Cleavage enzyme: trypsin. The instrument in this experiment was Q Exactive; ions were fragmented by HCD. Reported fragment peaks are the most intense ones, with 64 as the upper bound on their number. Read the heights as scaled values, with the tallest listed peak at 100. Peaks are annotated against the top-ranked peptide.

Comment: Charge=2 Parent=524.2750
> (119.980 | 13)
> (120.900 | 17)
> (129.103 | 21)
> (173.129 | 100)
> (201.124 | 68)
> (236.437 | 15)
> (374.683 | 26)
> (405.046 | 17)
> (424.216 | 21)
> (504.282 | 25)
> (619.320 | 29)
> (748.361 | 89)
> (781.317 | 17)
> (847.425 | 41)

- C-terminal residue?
  R (arginine).

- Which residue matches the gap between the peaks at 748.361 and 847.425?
  Here the gap is 99.064, a match for valine (V) with its residue mass of 99.068.

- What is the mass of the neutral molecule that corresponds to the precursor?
  By the relation M = (m/z − 1.00728) × 2, M is 1046.535 Da.

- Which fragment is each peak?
  y4 (504.282), y5 +D (619.320), y6 +E (748.361), y6^2+ (374.683), y7 +V (847.425), y7^2+ (424.216), b2 +SL (201.124), a2 (173.129)

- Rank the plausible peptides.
  SLVEDSNKR
Estimated confidence: confident

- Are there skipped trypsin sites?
  Uncut after K8; total 1.

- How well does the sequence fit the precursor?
  Computed m/z 524.2751, giving -0.2 ppm error.

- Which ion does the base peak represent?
  That's a2 at m/z 173.129, in other words the first 2 residues (SL), charge 1+, minus CO.